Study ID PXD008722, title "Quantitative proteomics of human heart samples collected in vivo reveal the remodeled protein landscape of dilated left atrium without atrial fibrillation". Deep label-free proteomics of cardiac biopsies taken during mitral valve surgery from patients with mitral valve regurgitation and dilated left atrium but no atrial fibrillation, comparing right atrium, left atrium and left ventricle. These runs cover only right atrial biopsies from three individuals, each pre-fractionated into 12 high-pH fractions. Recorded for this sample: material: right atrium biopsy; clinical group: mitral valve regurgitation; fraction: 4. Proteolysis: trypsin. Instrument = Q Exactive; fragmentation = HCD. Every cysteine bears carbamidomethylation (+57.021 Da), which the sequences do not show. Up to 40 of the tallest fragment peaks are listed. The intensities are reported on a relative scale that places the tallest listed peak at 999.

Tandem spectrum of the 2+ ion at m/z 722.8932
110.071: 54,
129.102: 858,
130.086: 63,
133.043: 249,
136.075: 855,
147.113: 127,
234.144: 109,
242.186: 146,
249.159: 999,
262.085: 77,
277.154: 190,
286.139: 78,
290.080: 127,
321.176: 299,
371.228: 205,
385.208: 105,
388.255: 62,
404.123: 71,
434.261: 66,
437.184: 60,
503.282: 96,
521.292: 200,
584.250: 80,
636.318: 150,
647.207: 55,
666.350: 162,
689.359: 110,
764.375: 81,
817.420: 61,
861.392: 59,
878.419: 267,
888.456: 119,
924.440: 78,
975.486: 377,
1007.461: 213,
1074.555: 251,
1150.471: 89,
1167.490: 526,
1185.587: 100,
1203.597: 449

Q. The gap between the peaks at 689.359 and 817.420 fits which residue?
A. Measured gap 128.061 versus residue mass 128.059: a match to glutamine (Q).

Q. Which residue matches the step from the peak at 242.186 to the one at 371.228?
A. The interval measures 129.042 and matches glutamate (E), residue mass 129.043.

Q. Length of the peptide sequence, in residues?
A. The peptide has 12 residues.

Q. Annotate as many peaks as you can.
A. {"147.113": "y1", "388.255": "y3", "503.282": "y4", "689.359": "y5", "817.420": "y6", "888.456": "y7", "975.486": "y8", "1074.555": "y9", "1203.597": "y10", "666.350": "y11++", "242.186": "b2", "371.228": "b3", "1185.587": "b10", "129.102": "y1-H2O", "130.086": "y1-NH3"}

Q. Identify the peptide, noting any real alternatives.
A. IKEVSAQWDQLK
Probability: 99%
Probable co-eluting peptide: YICENQDSISSK [z=2] - y2 234.144, b2 277.154, y3 321.176, y4 434.261, b3 437.184, y5 521.292, y6 636.318, y7 764.375, y8 878.419, y9 1007.461, y10 1167.490